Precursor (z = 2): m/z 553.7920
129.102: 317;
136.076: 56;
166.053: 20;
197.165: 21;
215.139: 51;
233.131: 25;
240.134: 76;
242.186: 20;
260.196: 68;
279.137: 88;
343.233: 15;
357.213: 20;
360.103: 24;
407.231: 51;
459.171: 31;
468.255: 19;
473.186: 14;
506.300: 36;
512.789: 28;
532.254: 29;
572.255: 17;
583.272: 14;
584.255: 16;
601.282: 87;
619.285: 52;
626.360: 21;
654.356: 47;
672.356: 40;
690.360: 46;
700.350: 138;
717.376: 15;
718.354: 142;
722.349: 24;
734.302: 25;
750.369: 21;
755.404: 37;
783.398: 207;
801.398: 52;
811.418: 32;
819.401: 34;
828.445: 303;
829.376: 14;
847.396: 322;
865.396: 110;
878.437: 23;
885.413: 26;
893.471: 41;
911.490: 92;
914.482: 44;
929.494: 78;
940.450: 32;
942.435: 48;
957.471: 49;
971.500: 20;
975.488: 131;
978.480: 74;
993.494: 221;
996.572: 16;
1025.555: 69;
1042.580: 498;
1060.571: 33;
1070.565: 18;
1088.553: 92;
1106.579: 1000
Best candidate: KLDEDVKM[Oxidation]I, secure
PTMs: oxidation on M8; Elemental formula: C47H83N11O17S; Error: +0.5 ppm; Matched intensity: 45%; Residues whose order the peaks leave open: E4-D5
Fragment assignments:
279.137 → y2 +M[Oxidation]I
407.231 → y3 +K
506.300 → y4 +V
750.369 → y6 +ED
865.396 → y7 +D
978.480 → y8 +L
242.186 → b2 +KL
357.213 → b3 +D
601.282 → b5 +ED
700.350 → b6 +V
828.445 → b7 +K
975.488 → b8 +M[Oxidation]
215.139 → y2-64
343.233 → y3-64
801.398 → y7-64
914.482 → y8-64
583.272 → b5-18
584.255 → b5-17
811.418 → b7-17
957.471 → b8-18
672.356 → a6
1106.579 → precursor
360.103 → int DED
459.171 → int DEDV
473.186 → int LDED
Probably co-isolated: RM[Oxidation]LDSVEKL/2 at m/z 553.80, with y2 260.196, b4 532.254, b5 619.285, b6 718.354, b7 847.396

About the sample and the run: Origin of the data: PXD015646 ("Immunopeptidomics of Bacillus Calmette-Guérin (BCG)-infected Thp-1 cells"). The sample: organism: Homo sapiens infected with Mycobacterium bovis BCG; strain: THP-1; material: macrophage-like cells (PMA-differentiated); treatment: infection with BCG-GFP; extract: HLA class I-bound peptides (W6/32 immunoprecipitation); fraction: pooled odd HPLC fractions. No protease digestion was performed before the peptides were measured. Run on Orbitrap Fusion Lumos.